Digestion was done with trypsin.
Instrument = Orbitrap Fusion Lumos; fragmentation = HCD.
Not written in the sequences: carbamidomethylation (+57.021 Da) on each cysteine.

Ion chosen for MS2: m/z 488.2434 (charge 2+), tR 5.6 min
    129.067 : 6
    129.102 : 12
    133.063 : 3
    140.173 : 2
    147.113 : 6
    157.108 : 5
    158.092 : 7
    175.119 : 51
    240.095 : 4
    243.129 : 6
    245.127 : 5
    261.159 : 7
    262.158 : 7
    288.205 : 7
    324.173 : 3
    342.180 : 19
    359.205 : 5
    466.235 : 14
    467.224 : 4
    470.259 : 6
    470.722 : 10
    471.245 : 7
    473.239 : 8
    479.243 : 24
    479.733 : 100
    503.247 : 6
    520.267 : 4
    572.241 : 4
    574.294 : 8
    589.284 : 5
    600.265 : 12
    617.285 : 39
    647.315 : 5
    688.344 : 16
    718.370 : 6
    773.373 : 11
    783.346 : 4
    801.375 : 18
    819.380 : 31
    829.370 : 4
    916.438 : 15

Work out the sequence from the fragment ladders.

Precursor at m/z 488.2434 and 2+, hence neutral mass 974.472 Da.

y ions, from the C-terminus, starting at water plus a proton (19.018):
y1 175.119: +156.101 = R
y3 359.205: +184.086 = possibly P + S (order not shown)
y4 473.239: +114.034 = N
y5 574.294: +101.055 = T
y6 688.344: +114.050 = N
y7 819.380: +131.036 = M
Going from the last y ion to the whole peptide (MH+): 156.10 = R

From a start of one proton (1.007), the b ions read from the N-terminal end:
b ion 503.247: +502.240 = an unread stretch
b ion 617.285: +114.038 = N
b ion 801.375: +184.090 = possibly P + S (order not shown)
From the final b ion to the full peptide (MH+, water subtracted): 156.09 = R

The steps fix RMNTN{184.090}R, where a mass stands for residues that they leave open.

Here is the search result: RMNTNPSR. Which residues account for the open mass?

184.090 = PS (calculated 184.085)
Peptide mass: 974.472 Da (calculated).

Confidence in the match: almost certain
Fragment assignments: y1-H2O (157.108), y1-NH3 (158.092), y1 (175.119), y2-NH3 (245.127), y3-NH3 (342.180), y3 (359.205), y4 (473.239), precursor-H2O²⁺ (479.243), precursor-NH3²⁺ (479.733), b4 (503.247), y5 (574.294), b5-NH3 (600.265), b5 (617.285), y6 (688.344), a7 (773.373), b7-H2O (783.346), b7 (801.375), y7 (819.380)